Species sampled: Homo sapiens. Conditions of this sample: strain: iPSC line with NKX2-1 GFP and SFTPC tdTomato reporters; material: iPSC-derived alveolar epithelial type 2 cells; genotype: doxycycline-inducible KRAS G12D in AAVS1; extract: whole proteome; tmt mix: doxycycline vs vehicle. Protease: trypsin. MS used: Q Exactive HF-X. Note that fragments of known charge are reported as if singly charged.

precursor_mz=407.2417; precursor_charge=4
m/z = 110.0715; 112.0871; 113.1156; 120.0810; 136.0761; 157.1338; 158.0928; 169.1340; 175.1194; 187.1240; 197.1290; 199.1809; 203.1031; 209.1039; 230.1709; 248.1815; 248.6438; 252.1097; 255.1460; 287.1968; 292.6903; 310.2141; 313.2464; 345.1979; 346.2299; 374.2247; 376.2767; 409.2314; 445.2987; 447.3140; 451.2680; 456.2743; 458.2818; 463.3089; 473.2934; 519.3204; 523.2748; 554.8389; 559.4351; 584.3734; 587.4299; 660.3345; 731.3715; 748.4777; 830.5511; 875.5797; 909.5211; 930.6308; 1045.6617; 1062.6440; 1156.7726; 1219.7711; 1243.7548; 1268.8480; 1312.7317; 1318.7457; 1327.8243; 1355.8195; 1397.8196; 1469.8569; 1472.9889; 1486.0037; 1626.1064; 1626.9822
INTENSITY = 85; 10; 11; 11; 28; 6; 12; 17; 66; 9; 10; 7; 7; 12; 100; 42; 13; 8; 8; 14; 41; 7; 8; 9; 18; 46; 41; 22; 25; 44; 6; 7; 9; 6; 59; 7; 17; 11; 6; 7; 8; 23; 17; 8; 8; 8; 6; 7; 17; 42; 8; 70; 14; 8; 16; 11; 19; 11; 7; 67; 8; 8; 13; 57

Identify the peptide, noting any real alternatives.
(tmt)-GSVPVLLAHNPHR (0.99)

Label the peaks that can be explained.
175.12 [y(1)], 409.23 [y(3)], 523.27 [y(4)], 660.33 [y(5)], 731.37 [y(6)], 374.22 [b(2)], 473.29 [b(3)], 158.09 [y(1)-NH3], 346.23 [a(2)], 445.30 [a(3)], 310.21 [internal-PVL], 110.07 [immonium H], 112.09 [immonium R-NH3], 230.17 [whole tag]

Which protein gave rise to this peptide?
Neutral alpha-glucosidase AB (GANAB, Q14697), residues 297 to 309.

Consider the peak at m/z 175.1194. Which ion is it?
Identity of m/z 175.1194: y(1) - the last residue (R), charge 1+.